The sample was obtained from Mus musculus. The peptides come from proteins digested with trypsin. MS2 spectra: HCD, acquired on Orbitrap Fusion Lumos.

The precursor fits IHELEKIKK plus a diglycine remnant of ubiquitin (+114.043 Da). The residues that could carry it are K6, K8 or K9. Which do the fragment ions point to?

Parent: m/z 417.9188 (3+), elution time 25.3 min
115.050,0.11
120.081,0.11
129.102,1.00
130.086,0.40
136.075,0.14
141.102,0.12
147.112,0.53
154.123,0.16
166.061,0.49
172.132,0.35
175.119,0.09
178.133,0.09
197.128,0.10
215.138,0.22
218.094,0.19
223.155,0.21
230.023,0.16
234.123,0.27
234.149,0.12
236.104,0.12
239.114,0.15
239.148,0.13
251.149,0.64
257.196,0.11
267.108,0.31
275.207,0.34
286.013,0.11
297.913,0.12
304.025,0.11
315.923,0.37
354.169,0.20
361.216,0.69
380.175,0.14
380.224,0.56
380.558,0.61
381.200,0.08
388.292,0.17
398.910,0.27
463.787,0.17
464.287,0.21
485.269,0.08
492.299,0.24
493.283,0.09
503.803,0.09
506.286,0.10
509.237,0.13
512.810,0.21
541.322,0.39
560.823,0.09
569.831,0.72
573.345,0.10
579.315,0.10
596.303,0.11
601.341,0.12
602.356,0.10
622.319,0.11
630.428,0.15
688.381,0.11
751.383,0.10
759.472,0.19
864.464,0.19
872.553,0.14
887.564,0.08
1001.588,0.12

So it is K6: IHELEK(+114.04)IKK. Ion evidence (y2 at 275.207, y3 at 388.292 and b6 at 864.464) fits K6, not K8. The assignment to K6 agrees with y1 at 147.112, y2 at 275.207 and b6 at 864.464, while the assignment to K9 does not.

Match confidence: confident, 99%
Ions assigned: 129.102 y1-H2O, 130.086 y1-NH3, 147.112 y1, 223.155 a2, 251.149 b2, 257.196 y2-H2O, 275.207 y2, 380.224 y8^3+, 380.558 y8^3+ iso1, 388.292 y3, 485.269 internal-LEK(+114.04), 492.299 y7-H2O^2+, 493.283 b4, 509.237 internal-HELE, 560.823 y8-H2O^2+, 569.831 y8^2+, 622.319 b5, 630.428 y4, 759.472 y5, 864.464 b6, 872.553 y6, 1001.588 y7